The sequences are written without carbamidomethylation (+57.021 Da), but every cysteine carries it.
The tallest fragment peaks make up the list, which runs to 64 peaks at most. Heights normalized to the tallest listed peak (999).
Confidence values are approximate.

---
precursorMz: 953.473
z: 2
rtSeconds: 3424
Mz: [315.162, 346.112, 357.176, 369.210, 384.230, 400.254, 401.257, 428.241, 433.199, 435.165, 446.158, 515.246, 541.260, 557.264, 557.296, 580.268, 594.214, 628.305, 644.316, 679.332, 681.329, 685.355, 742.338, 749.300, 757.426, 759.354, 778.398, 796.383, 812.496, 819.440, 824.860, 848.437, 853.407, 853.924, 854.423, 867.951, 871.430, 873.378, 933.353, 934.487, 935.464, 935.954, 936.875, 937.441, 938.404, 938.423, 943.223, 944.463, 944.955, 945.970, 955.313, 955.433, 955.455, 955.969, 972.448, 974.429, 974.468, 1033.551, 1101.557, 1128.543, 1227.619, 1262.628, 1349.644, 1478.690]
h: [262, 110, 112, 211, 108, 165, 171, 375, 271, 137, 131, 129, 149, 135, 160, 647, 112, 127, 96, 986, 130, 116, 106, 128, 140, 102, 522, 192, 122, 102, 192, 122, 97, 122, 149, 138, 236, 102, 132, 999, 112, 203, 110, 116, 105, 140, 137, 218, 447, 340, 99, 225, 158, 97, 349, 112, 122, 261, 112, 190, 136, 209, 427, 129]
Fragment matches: 433.199 is y4, 580.268 is y5, 679.332 is y6, 778.398 is y7, 934.487 is y9, 1033.551 is y10, 1262.628 is y12, 1349.644 is y13, 1478.690 is y14, 796.383 is y15^2+, 853.407 is y16^2+, 315.162 is b3, 428.241 is b4, 557.296 is b5, 644.316 is b6, 759.354 is b7, 873.378 is b8, 972.448 is b9, 1128.543 is b11, 1227.619 is b12, 955.433 is b9-NH3, 944.463 is precursor-H2O^2+, 944.955 is precursor-NH3^2+
Proposed sequence: SLNLESDNVGVVVFGNDK
Confidence: almost certain
Could also be: -
Modified residues: none
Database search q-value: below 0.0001
Precursor neutral mass: 1904.931 Da
Peptide ends: one end was not made by the enzyme
Order not fixed by the main ion series: S1-L2, G10-V11, G15-K18

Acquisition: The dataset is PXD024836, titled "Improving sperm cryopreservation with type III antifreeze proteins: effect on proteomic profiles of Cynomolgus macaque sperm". The sample: organism: Macaca fascicularis; material: sperm. Protease: trypsin. For these measurements the instrument was timsTOF Pro.